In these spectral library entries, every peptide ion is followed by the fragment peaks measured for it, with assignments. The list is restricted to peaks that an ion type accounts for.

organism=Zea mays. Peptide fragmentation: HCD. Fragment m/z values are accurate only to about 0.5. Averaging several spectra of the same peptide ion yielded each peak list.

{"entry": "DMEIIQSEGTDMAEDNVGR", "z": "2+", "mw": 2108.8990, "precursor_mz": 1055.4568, "msms": [[376.17, 100, "b3"], [247.11, 41, "b2"], [489.21, 33, "b4"], [1164.59, 32, "y11"], [219.15, 29, "a2"], [1165.50, 26, "y11 13C"], [175.07, 21, "y1"], [445.27, 20, "y4"], [743.34, 20, "y7-NH3"], [1006.61, 18, "y9"], [891.53, 17, "y8"], [377.07, 15, "b3 13C"], [602.40, 15, "b5"], [760.43, 14, "y7"], [560.28, 13, "y5"], [232.18, 12, "y2"], [689.25, 12, "y6"], [490.13, 12, "b4 13C"], [1046.52, 11, "prec-H2O²⁺"], [742.40, 10, "y7-H2O"], [331.26, 10, "y3"]]}
Certainty: very strong, 99%

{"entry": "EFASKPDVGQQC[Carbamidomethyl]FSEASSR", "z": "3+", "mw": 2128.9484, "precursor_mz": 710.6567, "msms": [[636.19, 100, "y6"], [783.28, 81, "y7"], [943.29, 73, "y8"], [249.04, 56, "a2"], [420.13, 45, "y4"], [120.12, 44, "F immonium"], [944.29, 33, "y8 13C"], [637.17, 32, "y6 13C"], [1071.32, 29, "y9"], [527.24, 29, "y9-H2O²⁺"], [549.17, 26, "y5"], [1072.36, 23, "y9 13C"], [349.09, 21, "y3"], [927.50, 21, "y17²⁺"], [848.40, 18, "y15²⁺"], [175.13, 17, "y1 or y3²⁺"], [757.27, 17, "b7-H2O"], [277.03, 16, "b2"], [856.34, 15, "b8-H2O or b15²⁺"], [1256.47, 13, "y11"], [421.16, 12, "y4 13C"], [1257.48, 11, "y11 13C"], [550.25, 10, "y5 13C"], [913.37, 10, "b9-H2O"], [891.83, 10, "y16²⁺ or b16²⁺"], [1059.45, 9, "b10"], [348.00, 7, "b3"], [594.33, 6, "b11²⁺"]]}
Certainty: very strong, 99%

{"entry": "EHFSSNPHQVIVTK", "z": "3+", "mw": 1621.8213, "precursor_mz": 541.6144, "msms": [[249.16, 100, "b2-H2O"], [523.84, 68, "b9-H2O²⁺"], [147.11, 55, "y1"], [267.18, 53, "b2"], [248.23, 48, "y2"], [679.06, 41, "y12²⁺"], [573.48, 40, "b10-H2O²⁺"], [535.69, 39, "prec-H2O³⁺"], [687.51, 37, "y6"], [532.69, 37, "b9²⁺"], [461.41, 34, "y8²⁺"], [605.49, 30, "y11²⁺"], [582.46, 30, "b10²⁺"], [559.54, 29, "y5"], [412.88, 27, "y7²⁺"], [921.64, 23, "y8"], [347.26, 22, "y3"], [396.25, 22, "b3-H2O"], [414.25, 21, "b3"], [460.38, 19, "y4"], [629.90, 17, "b11-H2O²⁺"], [824.63, 16, "y7"], [561.94, 15, "y10²⁺"], [230.19, 14, "y2-H2O"], [518.61, 14, "y9²⁺"]]}
Certainty: very strong, 99%

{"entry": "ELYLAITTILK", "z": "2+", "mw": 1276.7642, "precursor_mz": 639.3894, "msms": [[759.54, 100, "y7"], [135.95, 95, "Y immonium"], [215.13, 73, "a2"], [688.53, 45, "y6"], [243.09, 43, "b2"], [872.71, 42, "y8"], [1035.74, 39, "y9"], [575.46, 39, "y5"], [388.22, 24, "b3-H2O"], [760.63, 19, "y7 13C"], [873.73, 16, "y8 13C"], [260.29, 16, "y2"], [474.42, 15, "y4"], [1036.76, 15, "y9 13C"], [406.20, 13, "b3"], [147.12, 11, "y1"], [689.52, 11, "y6 13C"], [572.31, 9, "b5-H2O"], [373.38, 6, "y3"], [518.57, 5, "y9²⁺"], [288.27, 5, "y5²⁺"]]}
Certainty: very strong, 99%